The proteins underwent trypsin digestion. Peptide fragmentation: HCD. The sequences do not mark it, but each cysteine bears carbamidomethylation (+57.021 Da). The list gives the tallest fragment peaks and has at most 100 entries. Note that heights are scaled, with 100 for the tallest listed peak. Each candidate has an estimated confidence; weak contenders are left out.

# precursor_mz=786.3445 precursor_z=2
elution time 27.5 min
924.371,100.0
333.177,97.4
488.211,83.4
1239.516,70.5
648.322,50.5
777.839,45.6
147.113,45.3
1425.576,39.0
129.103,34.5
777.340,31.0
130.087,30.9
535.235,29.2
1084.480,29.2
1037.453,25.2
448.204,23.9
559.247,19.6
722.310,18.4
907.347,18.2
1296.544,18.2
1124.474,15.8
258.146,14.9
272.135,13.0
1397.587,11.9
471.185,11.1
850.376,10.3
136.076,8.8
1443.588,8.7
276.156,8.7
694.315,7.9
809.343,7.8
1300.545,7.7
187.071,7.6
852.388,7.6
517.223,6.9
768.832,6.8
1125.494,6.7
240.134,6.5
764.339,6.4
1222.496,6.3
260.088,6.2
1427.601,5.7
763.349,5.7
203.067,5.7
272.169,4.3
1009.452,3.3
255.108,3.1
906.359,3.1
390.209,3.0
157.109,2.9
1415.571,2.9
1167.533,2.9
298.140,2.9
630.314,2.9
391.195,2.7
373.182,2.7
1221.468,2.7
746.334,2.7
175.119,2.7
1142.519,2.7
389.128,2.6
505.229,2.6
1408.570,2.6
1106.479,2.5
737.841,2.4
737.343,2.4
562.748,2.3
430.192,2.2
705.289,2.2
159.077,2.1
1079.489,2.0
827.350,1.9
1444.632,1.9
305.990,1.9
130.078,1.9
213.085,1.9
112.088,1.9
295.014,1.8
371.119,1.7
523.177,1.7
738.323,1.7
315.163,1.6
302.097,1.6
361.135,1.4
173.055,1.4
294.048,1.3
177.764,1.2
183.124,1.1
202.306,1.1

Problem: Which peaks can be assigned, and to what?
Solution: 924.371 b8; 333.177 y3; 488.211 b4; 1239.516 b11; 648.322 y6; 777.839 precursor-NH3++; 147.113 y1; 1425.576 b13; 129.103 y1-H2O; 777.340 precursor-H2O++; 130.087 y1-NH3; 535.235 y5; 1084.480 y10; 1037.453 b9; 448.204 y4; 559.247 b5; 722.310 b6; 907.347 b8-NH3; 1296.544 b12; 258.146 y2-H2O; 272.135 b2; 1397.587 a13; 471.185 b4-NH3; 850.376 y8; 136.076 imm(Y); 276.156 y2; 694.315 a6; 809.343 b7; 1300.545 y12; 187.071 int. DA; 517.223 y5-H2O; 1222.496 b11-NH3; 260.088 int. SDG; 763.349 y7; 203.067 int. SD; 1009.452 a9; 255.108 b2-NH3; 906.359 b8-H2O; 1415.571 y13; 630.314 y6-H2O; 373.182 b3; 389.128 int. SDGE; 1106.479 b10-H2O; 562.748 b10++; 430.192 y4-H2O; 705.289 b6-NH3; 159.077 int. DA-CO; 112.088 imm(R-NH3); 315.163 y3-H2O; 302.097 int. DGE; 173.055 int. DG

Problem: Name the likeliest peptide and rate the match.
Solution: RDTDAYSDLSDGEK
Probability: 99%

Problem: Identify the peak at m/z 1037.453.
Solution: m/z 1037.453 is assigned as b9, that is, the first 9 residues (RDTDAYSDL), charge 1+.

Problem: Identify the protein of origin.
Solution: Protein FAM131B (FAM131B, Q86XD5), residues 108 to 121.

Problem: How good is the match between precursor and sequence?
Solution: Compared with the calculated m/z (786.3446), the error amounts to -0.2 ppm.

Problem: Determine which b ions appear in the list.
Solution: b2, b3, b4, b5, b6, b7, b8, b9, b10, b11, b12 and b13.